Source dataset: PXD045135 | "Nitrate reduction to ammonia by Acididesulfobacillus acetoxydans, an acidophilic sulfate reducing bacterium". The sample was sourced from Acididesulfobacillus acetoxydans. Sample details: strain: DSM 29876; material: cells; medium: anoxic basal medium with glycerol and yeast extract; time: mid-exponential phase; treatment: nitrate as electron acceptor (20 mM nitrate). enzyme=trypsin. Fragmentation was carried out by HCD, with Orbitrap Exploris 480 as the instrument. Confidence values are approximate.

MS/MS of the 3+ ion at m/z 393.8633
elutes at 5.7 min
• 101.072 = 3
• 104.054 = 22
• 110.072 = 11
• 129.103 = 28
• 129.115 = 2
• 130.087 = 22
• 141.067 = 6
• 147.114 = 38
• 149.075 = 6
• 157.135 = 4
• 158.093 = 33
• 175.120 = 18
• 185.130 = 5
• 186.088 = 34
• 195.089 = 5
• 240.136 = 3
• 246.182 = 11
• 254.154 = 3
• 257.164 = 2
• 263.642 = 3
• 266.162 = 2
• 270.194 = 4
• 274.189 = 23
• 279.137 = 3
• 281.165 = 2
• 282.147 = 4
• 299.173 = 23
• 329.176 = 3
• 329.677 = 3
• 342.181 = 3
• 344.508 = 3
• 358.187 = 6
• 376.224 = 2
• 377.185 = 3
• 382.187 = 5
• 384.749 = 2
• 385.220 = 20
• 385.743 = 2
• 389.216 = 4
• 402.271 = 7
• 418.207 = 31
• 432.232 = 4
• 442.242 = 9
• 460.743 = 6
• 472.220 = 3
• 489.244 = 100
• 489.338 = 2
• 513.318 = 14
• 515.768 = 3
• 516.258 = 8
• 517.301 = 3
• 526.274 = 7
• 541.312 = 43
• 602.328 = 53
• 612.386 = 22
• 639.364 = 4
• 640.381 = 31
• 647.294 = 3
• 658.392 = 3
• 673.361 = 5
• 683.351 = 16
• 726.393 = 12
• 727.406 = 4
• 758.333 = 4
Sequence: MQGHSLHDVR
Assignment confidence: 99%
Molecular formula: C48H78N18O15S
Error: +5.6 ppm
Bonds covered: 8 of 9
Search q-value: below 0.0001
Protein: Heat-inducible transcription repressor HrcA (hrcA, A0A8S0WKH8)
Location: 186-195
Organism: Acididesulfobacillus acetoxydans
Measured neutral mass: 1178.568 Da
Residues whose order the peaks leave open: M1-Q2
Marked peaks: Q immonium at 101.072, M immonium at 104.054, H immonium at 110.072, R immonium at 129.115, y1-NH3 at 158.093, y1 at 175.120, y2-NH3 at 257.164, y4^2 at 263.642, y2 at 274.189, y3 at 389.216, y7^2 at 432.232, y8^2 at 460.743, y9-H2O^2 at 515.768, y9-NH3^2 at 516.258, y4 at 526.274, y5 at 639.364, y6 at 726.393
Looks chimeric with: NAIAGADR (2+), giving b2 at 186.088, b3 at 299.173, y4 at 418.207, y5 at 489.244, y6 at 602.328